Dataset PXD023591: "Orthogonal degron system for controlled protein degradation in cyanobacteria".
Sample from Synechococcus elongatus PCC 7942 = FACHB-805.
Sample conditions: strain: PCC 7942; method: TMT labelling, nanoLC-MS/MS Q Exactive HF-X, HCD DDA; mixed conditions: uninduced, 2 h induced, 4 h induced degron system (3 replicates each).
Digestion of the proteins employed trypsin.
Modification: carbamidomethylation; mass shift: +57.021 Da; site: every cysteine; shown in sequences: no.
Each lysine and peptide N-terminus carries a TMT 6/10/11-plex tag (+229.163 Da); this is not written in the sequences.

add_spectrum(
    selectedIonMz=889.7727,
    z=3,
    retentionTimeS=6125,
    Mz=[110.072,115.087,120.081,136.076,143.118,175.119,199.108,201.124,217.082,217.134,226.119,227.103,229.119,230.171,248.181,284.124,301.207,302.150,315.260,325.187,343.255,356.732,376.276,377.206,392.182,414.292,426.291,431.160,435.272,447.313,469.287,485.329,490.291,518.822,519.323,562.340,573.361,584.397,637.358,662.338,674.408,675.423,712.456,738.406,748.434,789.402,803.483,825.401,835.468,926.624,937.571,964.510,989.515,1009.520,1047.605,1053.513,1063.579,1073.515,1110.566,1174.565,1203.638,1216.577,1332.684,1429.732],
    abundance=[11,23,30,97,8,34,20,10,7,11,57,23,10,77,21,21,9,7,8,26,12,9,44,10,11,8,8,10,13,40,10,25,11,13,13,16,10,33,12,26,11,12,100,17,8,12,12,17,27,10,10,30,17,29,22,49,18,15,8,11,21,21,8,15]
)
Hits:
1) M[+15.9949]LFTYGDTPEGM[+15.9949]VESALEFLR [0.99]
Modified residues: oxidation on M1 and oxidation on M12
Elemental formula: C116[13C]4H184N25[15N]O38S2
Calculated mass: 2666.2811 Da
Precursor error: +5.7 ppm
Backbone bonds with an ion: 12 of 20
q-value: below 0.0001
Protein's organism: Synechococcus elongatus
Observed mass: 2666.296 Da
Order not fixed by the main ion series: Y5-D7, P9-M12, A16-E18, F19-L20
Assigned peaks: 175.119 (y1), 435.272 (y3), 748.434 (y6), 835.468 (y7), 964.510 (y8), 1063.579 (y9), 377.206 (b1), 490.291 (b2), 637.358 (b3), 738.406 (b4), 1073.515 (b7), 1174.565 (b8), 1203.638 (y11-CH4SO), 1332.684 (y12-CH4SO), 1429.732 (y13-CH4SO), 426.291 (b2-CH4SO), 573.361 (b3-CH4SO), 674.408 (b4-CH4SO), 1009.520 (b7-CH4SO), 1110.566 (b8-CH4SO), 284.124 (internal PEG), 431.160 (internal PEGM[+15.9949]), 120.081 (immonium F), 136.076 (immonium Y), 230.171 (tag ion)
Probable second peptide in the scan: ALAVQPQVLLLDEPFGALDAK, charge 3, m/z 889.53; its peaks: 376.276 (y1), 414.292 (b2), 447.313 (y2), 485.329 (b3), 562.340 (y3), 584.397 (b4), 675.423 (y4), 712.456 (b5), 803.483 (y6), 937.571 (b7), 1047.605 (y8)